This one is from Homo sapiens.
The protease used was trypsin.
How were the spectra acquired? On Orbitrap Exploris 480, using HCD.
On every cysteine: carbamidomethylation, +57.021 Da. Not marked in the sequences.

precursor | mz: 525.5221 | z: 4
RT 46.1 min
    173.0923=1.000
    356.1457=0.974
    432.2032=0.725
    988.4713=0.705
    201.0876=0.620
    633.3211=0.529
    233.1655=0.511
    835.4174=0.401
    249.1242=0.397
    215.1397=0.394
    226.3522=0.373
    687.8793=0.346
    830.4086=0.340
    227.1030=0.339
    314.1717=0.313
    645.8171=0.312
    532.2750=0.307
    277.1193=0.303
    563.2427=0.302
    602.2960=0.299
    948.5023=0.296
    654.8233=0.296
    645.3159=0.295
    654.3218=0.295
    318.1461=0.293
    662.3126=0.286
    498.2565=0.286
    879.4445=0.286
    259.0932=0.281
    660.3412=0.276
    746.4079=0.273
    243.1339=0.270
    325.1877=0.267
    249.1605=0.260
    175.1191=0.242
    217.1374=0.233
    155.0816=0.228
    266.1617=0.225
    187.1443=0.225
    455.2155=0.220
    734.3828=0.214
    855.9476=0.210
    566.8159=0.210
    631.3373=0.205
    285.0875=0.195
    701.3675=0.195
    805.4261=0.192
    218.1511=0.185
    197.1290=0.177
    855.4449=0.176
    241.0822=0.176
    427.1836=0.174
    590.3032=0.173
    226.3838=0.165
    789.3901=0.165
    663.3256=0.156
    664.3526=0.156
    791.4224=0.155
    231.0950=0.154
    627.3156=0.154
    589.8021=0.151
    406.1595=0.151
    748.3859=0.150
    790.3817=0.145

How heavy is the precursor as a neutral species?
2098.059 Da, where the mass equals 4 times (m/z − 1.00728).

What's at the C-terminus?
Arginine [R].

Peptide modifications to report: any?
No.

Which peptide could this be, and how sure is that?
IFEELTLHKPTQVMPCR - good, 90%

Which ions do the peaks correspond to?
{"432.20": "y3", "988.47": "y8", "233.17": "a2", "563.24": "y4", "662.31": "y5", "175.12": "y1", "734.38": "y12++", "855.95": "y14++ isotope", "855.44": "y14++", "627.32": "y10++"}
Another precursor seems to contribute: KVAGMDVELTVEER [z=3] - y4 532.28, b6 602.30, y5 633.32, b7 701.37, y6 746.41, b8 830.41